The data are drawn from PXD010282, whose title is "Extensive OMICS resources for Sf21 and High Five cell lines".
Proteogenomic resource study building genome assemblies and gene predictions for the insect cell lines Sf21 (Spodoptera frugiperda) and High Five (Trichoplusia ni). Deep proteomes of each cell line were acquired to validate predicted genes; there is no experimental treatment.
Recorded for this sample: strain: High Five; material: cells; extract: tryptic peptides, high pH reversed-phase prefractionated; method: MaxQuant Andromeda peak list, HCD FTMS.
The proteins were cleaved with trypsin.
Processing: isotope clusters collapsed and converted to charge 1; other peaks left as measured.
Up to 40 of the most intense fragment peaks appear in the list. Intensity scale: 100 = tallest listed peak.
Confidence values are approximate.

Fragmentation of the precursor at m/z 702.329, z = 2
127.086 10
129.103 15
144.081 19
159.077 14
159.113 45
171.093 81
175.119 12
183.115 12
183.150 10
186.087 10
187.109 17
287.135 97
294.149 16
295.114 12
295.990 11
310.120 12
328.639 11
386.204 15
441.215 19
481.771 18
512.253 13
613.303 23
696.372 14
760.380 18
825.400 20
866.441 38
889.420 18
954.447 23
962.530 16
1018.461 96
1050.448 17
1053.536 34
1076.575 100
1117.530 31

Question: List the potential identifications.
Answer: TGQVEEFTAFM(+15.99)K - 0.99

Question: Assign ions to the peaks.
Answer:
129.103,y1-H2O+
159.077,b2+
287.135,b3+
294.149,y2+
386.204,b4+
441.215,y3+
512.253,y4+
613.303,y5+
696.372,y6-CH4SO+
760.380,y6+
889.420,y7+
1018.461,y8+
1117.530,y9+

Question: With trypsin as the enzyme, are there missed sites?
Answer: Zero.

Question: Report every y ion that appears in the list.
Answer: y2, y3, y4, y5, y6, y7, y8 and y9.